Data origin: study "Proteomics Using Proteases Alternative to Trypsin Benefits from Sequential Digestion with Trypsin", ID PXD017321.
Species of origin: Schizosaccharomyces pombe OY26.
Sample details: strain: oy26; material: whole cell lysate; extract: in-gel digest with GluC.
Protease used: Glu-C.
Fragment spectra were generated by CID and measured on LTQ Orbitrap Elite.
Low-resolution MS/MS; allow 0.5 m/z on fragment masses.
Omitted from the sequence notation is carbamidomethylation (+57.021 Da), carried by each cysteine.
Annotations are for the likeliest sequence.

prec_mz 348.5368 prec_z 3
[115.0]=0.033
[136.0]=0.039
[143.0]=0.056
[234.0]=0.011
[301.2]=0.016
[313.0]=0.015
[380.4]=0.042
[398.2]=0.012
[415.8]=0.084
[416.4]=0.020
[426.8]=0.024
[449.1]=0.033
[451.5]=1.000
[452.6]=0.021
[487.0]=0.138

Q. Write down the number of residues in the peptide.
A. The peptide is 10 residues long.

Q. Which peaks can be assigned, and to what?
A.
y6++ 380.4
y7++ +A 415.8
y8++ +A 451.5
y9++ +A 487.0
b2 +AA 143.0
b9++ 449.1
a2 115.0

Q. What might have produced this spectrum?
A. AAAAVRVTRE (99%)

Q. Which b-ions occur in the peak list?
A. b2 and b9.

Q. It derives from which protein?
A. Heat shock protein 104 (hsp104, O94641), residues 401 to 410.

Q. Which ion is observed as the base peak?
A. The peak at m/z 451.5 is y8++: the last 8 residues (AAVRVTRE), charge 2+.

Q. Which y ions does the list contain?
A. y6, y7, y8 and y9.